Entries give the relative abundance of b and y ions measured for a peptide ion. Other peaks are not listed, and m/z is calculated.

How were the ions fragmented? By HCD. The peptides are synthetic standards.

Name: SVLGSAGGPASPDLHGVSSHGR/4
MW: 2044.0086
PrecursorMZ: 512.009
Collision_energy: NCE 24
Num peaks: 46
123.738 1 y3^3
175.119 1 y1
185.103 1 y3^2
187.108 66 b2
232.140 2 y2
272.135 1 y5^2
300.192 10 b3
317.170 2 y9^3
350.180 2 y7^2
357.213 4 b4
369.199 1 y3
387.863 15 y11^3
416.874 8 y12^3
418.710 20 y8^2
444.245 2 b5
456.231 1 y4
472.904 84 y14^3
475.252 25 y9^2
491.911 20 y15^3
510.918 13 y16^3
515.282 2 b6
532.765 5 y10^2
534.597 16 y17^3
543.263 6 y5
563.608 14 y18^3
572.304 3 b7
581.292 100 y11^2
582.615 21 y19^3
620.310 84 y20^3
624.808 86 y12^2
629.325 13 b8
642.332 2 y6
653.333 1 y21^3
660.326 45 y13^2
699.353 13 y7
708.853 79 y14^2
737.363 32 y15^2
765.874 61 y16^2
797.415 3 b10
801.393 11 y17^2
836.412 5 y8
844.909 5 y18^2
873.419 7 y19^2
949.496 1 y9
1161.576 2 y11
1248.608 1 y12

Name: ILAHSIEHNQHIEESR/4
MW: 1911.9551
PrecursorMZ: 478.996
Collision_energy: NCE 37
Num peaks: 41
175.119 21 y1
227.175 22 b2
262.151 86 y2
298.213 1 b3
317.164 2 y5^2
339.182 1 b9^3
383.851 3 y9^3
385.693 23 y6^2
391.194 39 y3
435.271 2 b4
449.723 1 y7^2
451.248 2 b8^2
464.560 1 y11^3
493.571 5 y12^3
506.744 17 y8^2
508.264 4 b13^3
508.270 4 b9^2
520.236 100 y4
522.303 4 b5
539.257 41 y13^3
562.936 10 y14^3
572.299 2 b10^2
575.273 51 y9^2
600.631 5 y15^3
633.320 79 y5
639.795 22 y10^2
696.337 18 y11^2
739.853 59 y12^2
764.430 2 b7
770.379 54 y6
808.382 6 y13^2
843.901 1 y14^2
898.438 20 y7
900.443 2 y15^2
1012.481 30 y8
1015.532 2 b9
1143.591 2 b10
1149.540 7 y9
1278.582 5 y10
1391.666 1 y11
1478.698 1 y12

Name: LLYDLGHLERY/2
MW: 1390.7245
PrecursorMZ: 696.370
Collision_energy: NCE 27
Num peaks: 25
182.081 4 y1
227.175 43 b2
338.182 8 y2
359.188 4 y5^2
387.698 4 y6^2
390.239 4 b3
444.240 16 y7^2
467.225 13 y3
501.754 18 y8^2
505.266 23 b4
580.309 19 y4
583.285 100 y9^2
605.833 12 b10^2
618.350 3 b5
639.828 38 y10^2
675.371 2 b6
717.368 27 y5
774.389 71 y6
812.430 7 b7
887.473 39 y7
925.514 5 b8
1002.500 44 y8
1054.557 3 b9
1165.564 74 y9
1278.648 5 y10

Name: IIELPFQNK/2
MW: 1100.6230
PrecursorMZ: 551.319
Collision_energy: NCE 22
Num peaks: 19
147.113 1 y1
227.175 58 b2
261.156 2 y2
317.171 5 y5^2
356.218 42 b3
373.713 1 y6^2
389.214 1 y3
438.235 4 y7^2
469.302 17 b4
494.777 7 y8^2
536.283 2 y4
566.355 1 b5
633.336 70 y5
713.423 1 b6
746.420 26 y6
841.482 1 b7
875.462 100 y7
955.525 1 b8
988.546 7 y8

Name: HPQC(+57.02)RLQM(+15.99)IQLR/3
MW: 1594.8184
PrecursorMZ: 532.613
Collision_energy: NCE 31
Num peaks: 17
175.119 9 y1
235.119 17 b2
288.203 1 y2
338.694 1 y5^2
416.262 3 y3
459.266 4 y7^2
460.730 1 b7^2
529.346 3 y4
534.247 1 b8^2
537.316 1 y8^2
617.331 12 y9^2
654.819 2 b10^2
676.381 2 y5
681.361 23 y10^2
711.361 1 b11^2
729.887 100 y11^2
917.524 2 y7

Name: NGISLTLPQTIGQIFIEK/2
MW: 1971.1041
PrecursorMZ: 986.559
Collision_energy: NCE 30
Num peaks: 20
147.113 4 y1
172.072 22 b2
285.156 38 b3
372.188 10 b4
389.239 7 y3
485.272 2 b5
536.308 16 y4
586.320 8 b6
637.361 9 y11^2
649.392 9 y5
699.404 4 b7
777.451 4 y6
834.472 24 y7
947.556 7 y8
1048.604 9 y9
1176.662 1 y10
1273.715 100 y11
1386.799 13 y12
1487.847 12 y13
1687.963 4 y15

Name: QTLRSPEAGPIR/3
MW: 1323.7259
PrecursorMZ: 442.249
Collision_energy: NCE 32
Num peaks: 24
175.119 32 y1
193.132 22 y3^2
221.642 8 y4^2
230.114 2 b2
250.153 1 b4^2
257.161 1 y5^2
288.203 12 y2
293.669 1 b5^2
343.198 1 b3
370.208 6 y7^2
385.256 35 y3
413.725 1 y8^2
442.277 89 y4
491.775 12 y9^2
499.299 1 b4
513.314 100 y5
548.317 63 y10^2
575.814 1 b11^2
586.331 2 b5
598.841 45 y11^2
642.357 19 y6
739.410 13 y7
812.426 4 b7
826.442 8 y8

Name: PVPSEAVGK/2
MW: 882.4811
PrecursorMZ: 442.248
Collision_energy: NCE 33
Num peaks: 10
147.113 21 y1
197.128 36 b2
204.134 10 y2
303.203 12 y3
344.187 38 y7^2
374.240 9 y4
503.282 7 y5
590.314 15 y6
687.367 100 y7
786.436 7 y8

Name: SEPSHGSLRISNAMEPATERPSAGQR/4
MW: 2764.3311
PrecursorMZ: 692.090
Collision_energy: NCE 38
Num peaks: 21
175.119 35 y1
217.082 25 b2
308.164 8 y6^2
314.135 7 b3
386.215 14 y7^2
518.268 7 y5
532.778 10 b10^2
585.305 100 y11^2
615.321 28 y6
649.826 10 y12^2
715.346 16 y13^2
724.371 24 y20^3
743.378 86 y21^3
750.865 15 y14^2
789.065 29 y22^3
807.886 9 y15^2
818.075 25 y23^3
850.426 43 y24^3
851.402 38 y16^2
864.414 12 b25^3
907.944 8 y17^2

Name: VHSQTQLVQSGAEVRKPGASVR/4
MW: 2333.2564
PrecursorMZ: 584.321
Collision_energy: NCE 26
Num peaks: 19
237.135 5 b2
341.169 4 b6^2
397.711 16 b7^2
438.581 3 y13^3
447.246 9 b8^2
481.267 6 y14^3
485.301 6 y9^2
514.290 6 y15^3
585.341 10 y11^2
613.852 28 y12^2
657.368 65 y13^2
681.331 17 b6
700.050 5 y20^3
721.397 100 y14^2
770.931 27 y15^2
794.416 37 b7
827.473 5 y16^2
893.484 11 b8
942.026 3 y18^2

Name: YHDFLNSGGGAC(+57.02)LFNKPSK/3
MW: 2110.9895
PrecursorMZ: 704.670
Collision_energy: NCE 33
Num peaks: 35
147.113 32 y1
234.145 19 y2
301.130 100 b2
331.198 84 y3
360.706 5 y6^2
416.156 32 b3
417.248 5 y7^2
459.293 24 y4
496.217 5 b9^2
497.263 27 y8^2
532.781 9 y9^2
560.246 4 b11^2
561.292 6 y10^2
563.225 19 b4
573.336 27 y5
589.803 7 y11^2
618.314 12 y12^2
661.830 15 y13^2
676.309 23 b5
718.851 18 y14^2
720.404 58 y6
775.393 9 y15^2
790.352 17 b6
833.488 29 y7
877.384 8 b7
906.441 18 y17^2
991.427 6 b9
993.519 33 y8
1048.448 17 b10
1064.556 8 y9
1119.485 14 b11
1121.577 6 y10
1178.599 10 y11
1235.620 10 y12
1436.695 7 y14